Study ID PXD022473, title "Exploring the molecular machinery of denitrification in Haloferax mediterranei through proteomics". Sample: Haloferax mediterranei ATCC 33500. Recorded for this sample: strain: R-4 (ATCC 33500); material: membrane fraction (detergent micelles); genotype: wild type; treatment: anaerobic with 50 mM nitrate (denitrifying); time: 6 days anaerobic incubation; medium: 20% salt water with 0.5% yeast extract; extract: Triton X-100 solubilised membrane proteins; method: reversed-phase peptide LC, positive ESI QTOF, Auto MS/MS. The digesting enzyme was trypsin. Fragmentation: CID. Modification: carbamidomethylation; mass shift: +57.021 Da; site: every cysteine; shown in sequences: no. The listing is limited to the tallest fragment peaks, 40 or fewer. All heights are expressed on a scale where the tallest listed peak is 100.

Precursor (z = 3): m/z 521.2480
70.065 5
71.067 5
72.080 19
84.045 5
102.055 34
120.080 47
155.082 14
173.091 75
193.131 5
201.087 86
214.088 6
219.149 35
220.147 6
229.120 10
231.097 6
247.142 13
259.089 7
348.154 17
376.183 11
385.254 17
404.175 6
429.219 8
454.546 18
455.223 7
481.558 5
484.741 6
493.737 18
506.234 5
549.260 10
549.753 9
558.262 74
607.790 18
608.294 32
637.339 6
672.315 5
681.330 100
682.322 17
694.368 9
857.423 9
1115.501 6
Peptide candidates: {"AEFVEEYGDHPIR": "99%"}
Formula: C70H100N18O23; Precursor error: +0.8 ppm; Share of listed intensity explained: 83%; Bond coverage: 8 of 12; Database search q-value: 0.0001; Source protein: Uncharacterized protein (HFX_2807, I3R8C0); Organism: Haloferax mediterranei; Neutral mass: 1560.722 Da; Order not shown by the fragments: A1-E2, D9-H10, P11-R13
Matched peaks:
y11++: 681.330
b2: 201.087
a2: 173.091
y9++: 558.262
immonium F: 120.080
internal-FV-CO: 219.149
immonium E: 102.055
immonium V: 72.080
y8++: 493.737
y10++: 607.790
y3: 385.254
b3: 348.154
internal-FV: 247.142
internal-EFV: 376.183
y9-H2O++: 549.260
internal-VE: 229.120
y9-NH3++: 549.753
y6: 694.368
y7: 857.423
y7++: 429.219
y9: 1115.501
y5: 637.339
immonium E-H2O: 84.045
immonium P: 70.065
y11-H2O++: 672.315
y3++: 193.131